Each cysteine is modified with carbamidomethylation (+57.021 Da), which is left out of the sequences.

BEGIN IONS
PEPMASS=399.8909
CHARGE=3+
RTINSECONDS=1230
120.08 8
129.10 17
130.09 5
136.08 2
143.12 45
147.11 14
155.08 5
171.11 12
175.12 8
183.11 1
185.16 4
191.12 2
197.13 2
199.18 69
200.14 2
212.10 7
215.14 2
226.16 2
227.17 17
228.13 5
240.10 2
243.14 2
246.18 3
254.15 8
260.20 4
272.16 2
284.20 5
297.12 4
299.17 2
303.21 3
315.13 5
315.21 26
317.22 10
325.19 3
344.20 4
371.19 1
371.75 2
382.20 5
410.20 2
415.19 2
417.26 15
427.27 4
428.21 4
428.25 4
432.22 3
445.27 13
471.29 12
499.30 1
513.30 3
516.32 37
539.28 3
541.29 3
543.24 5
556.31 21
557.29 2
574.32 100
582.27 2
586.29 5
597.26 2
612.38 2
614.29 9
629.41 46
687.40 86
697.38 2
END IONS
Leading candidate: REEQALPNIK
Estimated confidence: 90%
PTMs: none; Molecular formula: C51H88N16O17; Cleavages seen: 6 of 9; Source protein: RNA helicase (ddx-19, Q22308)
Fragment assignments: 129.10 y1-H2O | 130.09 y1-NH3 | 147.11 y1 | 260.20 y2 | 415.19 b3 | 471.29 y4 | 543.24 b4 | 586.29 a5 | 597.26 b5-NH3 | 614.29 b5

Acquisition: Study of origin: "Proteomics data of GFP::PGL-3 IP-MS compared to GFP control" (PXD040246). Material from Caenorhabditis elegans was analysed. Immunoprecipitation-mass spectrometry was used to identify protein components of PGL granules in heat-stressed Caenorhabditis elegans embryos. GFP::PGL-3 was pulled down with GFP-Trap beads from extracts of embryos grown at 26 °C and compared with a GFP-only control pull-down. The sample: material: embryos; treatment: heat stress (26 °C); extract: GFP-Trap immunoprecipitation. enzyme=trypsin. MS instrument: Orbitrap Exploris 480 | fragmentation: HCD.